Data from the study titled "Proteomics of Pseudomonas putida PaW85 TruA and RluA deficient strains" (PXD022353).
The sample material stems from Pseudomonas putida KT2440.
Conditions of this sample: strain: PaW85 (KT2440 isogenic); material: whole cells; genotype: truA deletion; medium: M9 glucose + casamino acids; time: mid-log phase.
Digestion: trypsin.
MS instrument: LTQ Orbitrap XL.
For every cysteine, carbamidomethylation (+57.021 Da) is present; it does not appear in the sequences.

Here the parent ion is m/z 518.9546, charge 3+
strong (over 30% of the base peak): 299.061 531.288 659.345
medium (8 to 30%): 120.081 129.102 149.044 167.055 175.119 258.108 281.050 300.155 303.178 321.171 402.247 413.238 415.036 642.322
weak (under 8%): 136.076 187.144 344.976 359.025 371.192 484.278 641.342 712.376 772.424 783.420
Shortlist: {"LGELIADAIQEVQR": 0.99}
PTMs: none | Molecular formula: C67H115N19O23 | Monoisotopic mass: 1553.8413 Da | Error: +0.4 ppm | Bond coverage: 9 of 13 | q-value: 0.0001 | Taxon: Pseudomonas putida
Fragment assignments:
m/z 175.119: y1
m/z 258.108: int QE
m/z 300.155: b3
m/z 303.178: y2
m/z 321.171: y5-H2O++
m/z 371.192: int IQE
m/z 402.247: y3
m/z 413.238: b4
m/z 531.288: y4
m/z 641.342: y5-H2O
m/z 642.322: y5-NH3
m/z 659.345: y5
m/z 712.376: b7
m/z 772.424: y6
m/z 783.420: b8